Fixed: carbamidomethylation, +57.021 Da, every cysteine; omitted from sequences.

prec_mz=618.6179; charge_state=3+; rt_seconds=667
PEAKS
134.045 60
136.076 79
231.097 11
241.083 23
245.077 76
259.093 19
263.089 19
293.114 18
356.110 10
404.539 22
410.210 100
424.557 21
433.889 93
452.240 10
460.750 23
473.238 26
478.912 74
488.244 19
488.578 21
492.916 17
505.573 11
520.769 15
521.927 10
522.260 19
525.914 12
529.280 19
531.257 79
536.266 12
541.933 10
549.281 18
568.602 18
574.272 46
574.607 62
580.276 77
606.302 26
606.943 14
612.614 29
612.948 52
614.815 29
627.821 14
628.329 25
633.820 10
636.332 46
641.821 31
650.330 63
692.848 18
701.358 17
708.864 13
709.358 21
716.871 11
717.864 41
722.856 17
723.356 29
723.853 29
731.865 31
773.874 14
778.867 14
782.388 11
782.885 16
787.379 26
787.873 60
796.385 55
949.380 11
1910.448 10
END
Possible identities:
  DARRRGAHHGNAYEED [90%]
Elemental formula: C74H112N30O27
Monoisotopic mass: 1852.8313 Da
Error: +0.3 ppm
Intensity explained: 45%
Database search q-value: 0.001
Protein's organism: Trichoplusia ni
Observed mass: 1852.832 Da
Order not shown by the fragments: A2-H8, G10-N11
Peaks accounted for: y_1+ (134.05), Y immonium (136.08), y_2-H2O+ (245.08), y_2+ (263.09), b_8-NH3++ (452.24), b_8++ (460.75), b_9-NH3++ (520.77), b_9++ (529.28), b_10-NH3++ (549.28), y_15+++ (580.28), b_11-NH3++ (606.30), precursor-H2O+++ (612.61), precursor-NH3+++ (612.95), b_11++ (614.82), b_12-NH3++ (641.82), b_12++ (650.33), b_13-H2O++ (722.86), b_13-NH3++ (723.36), b_13-NH3++ M+1 (723.85), b_13++ (731.87), b_14-H2O++ (787.38), b_14-NH3++ (787.87), b_14++ (796.39)

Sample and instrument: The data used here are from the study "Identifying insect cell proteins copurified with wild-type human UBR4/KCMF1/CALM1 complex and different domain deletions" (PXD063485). Organism of origin: Trichoplusia ni. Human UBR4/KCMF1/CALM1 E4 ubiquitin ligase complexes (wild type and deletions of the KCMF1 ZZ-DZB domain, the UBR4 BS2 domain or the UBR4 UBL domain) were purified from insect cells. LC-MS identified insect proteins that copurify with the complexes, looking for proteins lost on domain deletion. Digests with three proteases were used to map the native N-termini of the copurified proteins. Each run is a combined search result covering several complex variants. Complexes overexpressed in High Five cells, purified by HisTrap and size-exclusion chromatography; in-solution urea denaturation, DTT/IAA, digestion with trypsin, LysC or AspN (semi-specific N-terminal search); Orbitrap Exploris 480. Experimental condition: strain: High Five cells; material: purified recombinant human UBR4/KCMF1/CALM1 complex with copurified insect proteins; extract: HisTrap affinity and size-exclusion purification. Digestion of the proteins employed Asp-N. These are HCD spectra acquired on Orbitrap Exploris 480.